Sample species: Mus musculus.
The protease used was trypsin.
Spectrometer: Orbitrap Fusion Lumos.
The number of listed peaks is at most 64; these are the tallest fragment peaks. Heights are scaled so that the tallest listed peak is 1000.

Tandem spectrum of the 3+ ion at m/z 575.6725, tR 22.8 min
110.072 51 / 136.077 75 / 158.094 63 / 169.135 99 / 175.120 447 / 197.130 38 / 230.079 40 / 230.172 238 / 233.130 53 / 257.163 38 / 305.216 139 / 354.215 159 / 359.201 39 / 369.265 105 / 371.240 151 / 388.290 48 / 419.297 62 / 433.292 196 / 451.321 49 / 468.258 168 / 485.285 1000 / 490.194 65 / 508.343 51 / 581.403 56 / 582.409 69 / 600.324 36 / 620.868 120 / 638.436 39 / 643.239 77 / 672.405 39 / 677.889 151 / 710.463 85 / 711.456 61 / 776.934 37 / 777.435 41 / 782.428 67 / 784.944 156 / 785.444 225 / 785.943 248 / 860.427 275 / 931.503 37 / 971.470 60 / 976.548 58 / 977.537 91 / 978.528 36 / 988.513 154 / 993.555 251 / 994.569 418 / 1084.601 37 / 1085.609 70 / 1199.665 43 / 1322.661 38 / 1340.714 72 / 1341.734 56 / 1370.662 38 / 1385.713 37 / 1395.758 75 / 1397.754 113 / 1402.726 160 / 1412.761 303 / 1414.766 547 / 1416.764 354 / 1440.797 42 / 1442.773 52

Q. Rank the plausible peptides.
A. [+304.2071]-K[+304.2071]QPYDNPVR, 0.99

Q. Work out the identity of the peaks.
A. 175.120 y1, 371.240 y3, 485.285 y4, 860.427 y7, 369.265 b1++, 433.292 b2++, 620.868 b5++, 677.889 b6++, 158.094 y1-NH3, 257.163 y2-NH3, 354.215 y3-NH3, 468.258 y4-NH3, 971.470 y8-NH3, 490.194 PYDN internal, 136.077 immonium Y, 305.216 whole tag

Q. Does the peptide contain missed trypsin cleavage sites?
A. Total missed: 1 (after K1).

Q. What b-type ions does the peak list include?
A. b1, b2, b5 and b6.

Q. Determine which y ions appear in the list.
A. y1, y3, y4 and y7.

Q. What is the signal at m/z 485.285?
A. You are looking at y4 at m/z 485.285, which corresponds to the last 4 residues (NPVR), charge 1+.